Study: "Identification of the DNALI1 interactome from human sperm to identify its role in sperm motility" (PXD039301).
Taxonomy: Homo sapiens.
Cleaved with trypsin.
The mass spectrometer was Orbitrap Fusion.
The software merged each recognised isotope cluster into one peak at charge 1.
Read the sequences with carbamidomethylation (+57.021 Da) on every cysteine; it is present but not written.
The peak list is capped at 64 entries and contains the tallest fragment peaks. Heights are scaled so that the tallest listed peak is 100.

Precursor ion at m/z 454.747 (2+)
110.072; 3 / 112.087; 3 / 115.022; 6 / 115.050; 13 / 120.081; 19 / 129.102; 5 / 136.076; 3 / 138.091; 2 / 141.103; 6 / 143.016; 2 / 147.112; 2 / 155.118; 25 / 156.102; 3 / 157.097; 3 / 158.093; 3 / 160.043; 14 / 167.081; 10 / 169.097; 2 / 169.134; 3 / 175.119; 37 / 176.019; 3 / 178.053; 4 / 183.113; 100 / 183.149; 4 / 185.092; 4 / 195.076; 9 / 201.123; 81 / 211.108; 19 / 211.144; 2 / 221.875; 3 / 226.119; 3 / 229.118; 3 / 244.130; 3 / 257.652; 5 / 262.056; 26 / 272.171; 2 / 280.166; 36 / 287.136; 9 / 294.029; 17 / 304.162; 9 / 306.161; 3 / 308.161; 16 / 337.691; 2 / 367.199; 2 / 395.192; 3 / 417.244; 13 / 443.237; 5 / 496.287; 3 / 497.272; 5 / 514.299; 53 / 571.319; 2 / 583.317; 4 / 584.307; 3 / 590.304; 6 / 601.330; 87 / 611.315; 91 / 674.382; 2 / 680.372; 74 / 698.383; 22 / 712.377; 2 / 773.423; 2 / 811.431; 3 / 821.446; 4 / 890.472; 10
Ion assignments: y1+ = 175.12, y2+ = 304.16, y3+ = 417.24, y4+ = 514.30, y4++ = 257.65, y5+ = 601.33, y6+ = 698.38, b2+ = 211.11, b3+ = 308.16, b4+ = 395.19, y1-NH3+ = 158.09, y2-NH3+ = 287.14, y4-H2O+ = 496.29, y4-NH3+ = 497.27, y5-H2O+ = 583.32, y5-NH3+ = 584.31, y6-H2O+ = 680.37, a2+ = 183.11, a3+ = 280.17, a4+ = 367.20, PS-CO internal = 157.10, PS-H2O internal = 167.08, LP-CO internal = 183.15, PS internal = 185.09, LP internal = 211.14, immonium R-NH3 = 112.09
ID: D[-18.0106]LPSPIER
Confidence: 0.85
PTMs: dehydration on D1
Molecular formula: C40H65N11O13
Share of listed intensity explained: 57%
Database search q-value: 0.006
Measured neutral mass: 907.479 Da
Residues whose order the peaks leave open: D1-L2